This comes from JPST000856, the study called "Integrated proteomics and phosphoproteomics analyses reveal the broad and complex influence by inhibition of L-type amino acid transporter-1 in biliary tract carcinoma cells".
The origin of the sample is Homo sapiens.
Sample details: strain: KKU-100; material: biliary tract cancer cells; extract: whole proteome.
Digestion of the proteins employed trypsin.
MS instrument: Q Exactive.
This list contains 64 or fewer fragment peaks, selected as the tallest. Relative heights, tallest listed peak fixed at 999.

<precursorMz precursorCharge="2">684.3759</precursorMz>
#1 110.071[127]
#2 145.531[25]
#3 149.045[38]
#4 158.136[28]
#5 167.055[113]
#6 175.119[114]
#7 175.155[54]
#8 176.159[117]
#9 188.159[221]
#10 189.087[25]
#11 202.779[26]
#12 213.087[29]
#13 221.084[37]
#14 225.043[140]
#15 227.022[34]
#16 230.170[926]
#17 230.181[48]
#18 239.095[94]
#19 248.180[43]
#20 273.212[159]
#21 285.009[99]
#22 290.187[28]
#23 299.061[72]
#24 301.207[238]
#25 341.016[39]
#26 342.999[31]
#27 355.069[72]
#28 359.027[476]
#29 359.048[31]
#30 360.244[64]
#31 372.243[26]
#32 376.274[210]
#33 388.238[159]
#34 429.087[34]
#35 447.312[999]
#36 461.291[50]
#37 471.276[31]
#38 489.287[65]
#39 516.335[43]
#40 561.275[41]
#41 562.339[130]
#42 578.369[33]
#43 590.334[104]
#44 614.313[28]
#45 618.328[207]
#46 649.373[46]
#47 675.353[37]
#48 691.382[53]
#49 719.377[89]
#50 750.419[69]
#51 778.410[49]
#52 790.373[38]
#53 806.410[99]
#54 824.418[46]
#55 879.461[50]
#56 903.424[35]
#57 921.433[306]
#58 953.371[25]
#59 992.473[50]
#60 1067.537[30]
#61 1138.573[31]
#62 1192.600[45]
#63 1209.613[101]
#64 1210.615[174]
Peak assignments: y1 at 376.274 | y2 at 447.312 | y3 at 562.339 | y4 at 649.373 | y5 at 750.419 | y6 at 879.461 | y8 at 1067.537 | b1 at 301.207 | b2 at 388.238 | b3 at 489.287 | b4 at 618.328 | b5 at 719.377 | b6 at 806.410 | b7 at 921.433 | b8 at 992.473 | b3-H2O at 471.276 | b7-H2O at 903.424 | a1 at 273.212 | a2 at 360.244 | a3 at 461.291 | a4 at 590.334 | a5 at 691.382 | a6 at 778.410 | internal ST at 189.087 | whole tag at 230.170
Call: [TMT6plex]-ASTETSN[Deamidated]AK[TMT6plex]
Chance of being right: 0.99
Other candidates: none in contention
Modifications: a TMT 6/10/11-plex tag on the N-terminus, deamidation on N7 and a TMT 6/10/11-plex tag on K9 | Precursor error: +2.0 ppm | Intensity explained: 60% | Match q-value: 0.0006 | From protein: Biorientation of chromosomes in cell division protein 1-like 1 (BOD1L1, Q8NFC6) | Residues: 220-228 | Protein's organism: Homo sapiens | Neutral mass: 1366.737 Da | Residues whose order the peaks leave open: none